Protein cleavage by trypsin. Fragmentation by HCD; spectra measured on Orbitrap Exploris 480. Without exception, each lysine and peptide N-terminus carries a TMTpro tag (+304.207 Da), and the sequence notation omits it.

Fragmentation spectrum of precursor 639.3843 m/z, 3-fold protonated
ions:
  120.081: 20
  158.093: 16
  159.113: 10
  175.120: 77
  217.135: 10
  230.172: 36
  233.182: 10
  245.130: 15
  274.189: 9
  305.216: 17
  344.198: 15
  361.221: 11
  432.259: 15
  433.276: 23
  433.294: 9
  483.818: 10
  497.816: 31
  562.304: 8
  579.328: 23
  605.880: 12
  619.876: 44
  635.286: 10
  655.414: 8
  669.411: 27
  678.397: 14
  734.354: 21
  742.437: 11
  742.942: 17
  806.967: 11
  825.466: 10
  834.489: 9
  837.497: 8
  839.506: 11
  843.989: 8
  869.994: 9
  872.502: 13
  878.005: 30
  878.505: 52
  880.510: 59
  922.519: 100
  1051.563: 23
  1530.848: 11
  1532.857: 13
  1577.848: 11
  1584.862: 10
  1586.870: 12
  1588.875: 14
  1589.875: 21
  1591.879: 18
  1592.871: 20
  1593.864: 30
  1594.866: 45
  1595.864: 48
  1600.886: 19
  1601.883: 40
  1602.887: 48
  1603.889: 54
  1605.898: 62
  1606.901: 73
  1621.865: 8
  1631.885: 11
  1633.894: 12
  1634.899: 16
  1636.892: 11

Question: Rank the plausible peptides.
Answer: QKEPFVFASVR
Certainty: 0.99

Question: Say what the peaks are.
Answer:
* 120.08 = immonium F
* 158.09 = y1-NH3
* 175.12 = y1
* 274.19 = y2
* 305.22 = tag ion
* 344.20 = y3-NH3
* 361.22 = y3
* 432.26 = y4
* 433.28 = b1
* 433.29 = b2++
* 497.82 = b3++
* 562.30 = y5-NH3
* 579.33 = y5
* 619.88 = b5++
* 669.41 = b6++
* 678.40 = y6
* 742.44 = y10++
* 742.94 = b7++
* 825.47 = y7
* 922.52 = y8
* 1051.56 = y9